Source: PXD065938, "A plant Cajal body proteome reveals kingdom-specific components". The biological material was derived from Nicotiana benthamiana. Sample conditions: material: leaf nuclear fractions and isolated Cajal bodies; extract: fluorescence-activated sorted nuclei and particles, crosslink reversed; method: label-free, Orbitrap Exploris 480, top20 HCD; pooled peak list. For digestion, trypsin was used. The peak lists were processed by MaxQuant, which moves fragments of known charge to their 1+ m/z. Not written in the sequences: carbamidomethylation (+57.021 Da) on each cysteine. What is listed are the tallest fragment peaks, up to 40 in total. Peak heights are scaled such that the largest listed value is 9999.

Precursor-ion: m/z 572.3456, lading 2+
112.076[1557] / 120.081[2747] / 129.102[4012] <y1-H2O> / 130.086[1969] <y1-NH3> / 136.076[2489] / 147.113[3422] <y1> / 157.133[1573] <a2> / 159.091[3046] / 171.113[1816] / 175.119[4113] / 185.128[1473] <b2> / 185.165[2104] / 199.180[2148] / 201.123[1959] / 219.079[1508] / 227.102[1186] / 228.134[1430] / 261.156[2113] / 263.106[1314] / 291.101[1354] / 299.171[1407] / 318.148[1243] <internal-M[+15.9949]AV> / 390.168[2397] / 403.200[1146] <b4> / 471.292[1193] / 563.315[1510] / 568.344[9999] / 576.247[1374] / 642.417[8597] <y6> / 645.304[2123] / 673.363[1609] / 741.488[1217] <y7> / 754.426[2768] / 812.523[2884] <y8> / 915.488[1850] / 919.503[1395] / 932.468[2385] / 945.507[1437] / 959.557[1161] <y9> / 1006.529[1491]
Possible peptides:
* IAM[+15.9949]AVPVLVSK (99%)
Calculated monoisotopic mass: 1142.6733 Da | Error: +2.9 ppm | Matched intensity: 31% | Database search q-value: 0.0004 | Precursor neutral mass: 1142.677 Da